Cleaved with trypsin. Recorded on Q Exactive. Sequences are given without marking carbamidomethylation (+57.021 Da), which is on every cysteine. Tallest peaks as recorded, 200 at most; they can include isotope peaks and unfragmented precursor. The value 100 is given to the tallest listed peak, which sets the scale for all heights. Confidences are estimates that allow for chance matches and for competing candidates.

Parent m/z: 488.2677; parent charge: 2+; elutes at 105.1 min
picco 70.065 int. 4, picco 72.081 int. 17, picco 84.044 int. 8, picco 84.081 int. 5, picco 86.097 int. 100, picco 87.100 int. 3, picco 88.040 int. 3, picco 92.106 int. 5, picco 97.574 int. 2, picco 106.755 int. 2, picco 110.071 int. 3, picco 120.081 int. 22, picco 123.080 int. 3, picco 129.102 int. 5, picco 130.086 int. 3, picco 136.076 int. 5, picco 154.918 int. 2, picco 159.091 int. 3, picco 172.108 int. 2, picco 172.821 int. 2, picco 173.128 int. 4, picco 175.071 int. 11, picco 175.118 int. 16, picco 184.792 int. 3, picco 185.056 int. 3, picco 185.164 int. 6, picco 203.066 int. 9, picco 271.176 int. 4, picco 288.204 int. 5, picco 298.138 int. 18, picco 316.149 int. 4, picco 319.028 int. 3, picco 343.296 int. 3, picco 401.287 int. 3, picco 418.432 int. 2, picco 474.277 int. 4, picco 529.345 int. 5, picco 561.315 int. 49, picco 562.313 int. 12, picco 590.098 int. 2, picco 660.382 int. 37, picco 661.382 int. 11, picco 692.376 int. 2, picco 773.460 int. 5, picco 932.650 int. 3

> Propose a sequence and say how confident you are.
DSLVSWIR [0.99]

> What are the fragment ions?
L/I immonium = 86.097 | y4 = 561.315 | y5 = 660.382 | b3-H2O = 298.138 | V immonium = 72.081 | y1 = 175.118 | y4 13C = 562.313 | a2 = 175.071 | y5 13C = 661.382 | b2 = 203.066 | y6 = 773.460 | y2 = 288.204 | y2-NH3 = 271.176 | b3 = 316.149 | y3 = 474.277 | a1 = 88.040 | b2-H2O = 185.056 | W immonium = 159.091 | L/I immonium 13C = 87.100

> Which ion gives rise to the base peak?
m/z 86.097 is assigned as L/I immonium, that is, the immonium ion of leucine or isoleucine.

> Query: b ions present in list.
b2 and b3.

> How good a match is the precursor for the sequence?
The computed m/z is 488.2665; the error is therefore +2.4 ppm.

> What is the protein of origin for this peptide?
Evolutionarily conserved signaling intermediate in Toll pathway, mitochondrial (MEDL_11830, A0A8S3QRP7), residues 400 to 407 (shared; other genes: 1).